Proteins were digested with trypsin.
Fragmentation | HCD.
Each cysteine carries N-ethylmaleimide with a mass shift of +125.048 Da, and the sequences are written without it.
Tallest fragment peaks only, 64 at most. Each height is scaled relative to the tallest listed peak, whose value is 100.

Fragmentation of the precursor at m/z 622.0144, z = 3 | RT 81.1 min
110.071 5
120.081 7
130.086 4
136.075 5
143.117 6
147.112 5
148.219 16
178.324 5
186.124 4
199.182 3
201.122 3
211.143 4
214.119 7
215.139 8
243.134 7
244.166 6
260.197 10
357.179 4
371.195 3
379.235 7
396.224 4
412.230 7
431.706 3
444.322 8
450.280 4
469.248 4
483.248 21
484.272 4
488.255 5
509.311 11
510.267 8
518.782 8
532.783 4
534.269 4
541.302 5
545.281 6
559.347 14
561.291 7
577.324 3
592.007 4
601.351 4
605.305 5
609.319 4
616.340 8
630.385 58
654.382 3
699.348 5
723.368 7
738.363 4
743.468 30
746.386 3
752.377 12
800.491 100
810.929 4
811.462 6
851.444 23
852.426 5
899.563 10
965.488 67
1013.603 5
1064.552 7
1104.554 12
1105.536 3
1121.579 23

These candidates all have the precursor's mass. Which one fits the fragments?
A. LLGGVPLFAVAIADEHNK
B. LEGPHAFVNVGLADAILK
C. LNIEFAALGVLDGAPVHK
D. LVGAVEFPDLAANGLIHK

B, i.e. LEGPHAFVNVGLADAILK. Matching b and y ions: 2 for A, 23 for B, 2 for C and 1 for D.

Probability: 99%
Labelled peaks: 147.112 [y1], 260.197 [y2], 444.322 [y4], 559.347 [y5], 630.385 [y6], 743.468 [y7], 800.491 [y8], 899.563 [y9], 450.280 [y9 2+], 1013.603 [y10], 811.462 [y16 2+], 243.134 [b2], 534.269 [b5], 605.305 [b6], 752.377 [b7], 851.444 [b8], 965.488 [b9], 483.248 [b9 2+], 1064.552 [b10], 532.783 [b10 2+], 1121.579 [b11], 561.291 [b11 2+], 746.386 [b15 2+], 130.086 [y1-NH3], 1104.554 [b11-NH3], 609.319 [b12-NH3 2+], 215.139 [a2], 616.340 [precursor-NH3 3+], 186.124 [VN-CO internal], 214.119 [VN internal], 357.179 [GLAD internal], 371.195 [LADA internal], 110.071 [H immonium], 120.081 [F immonium]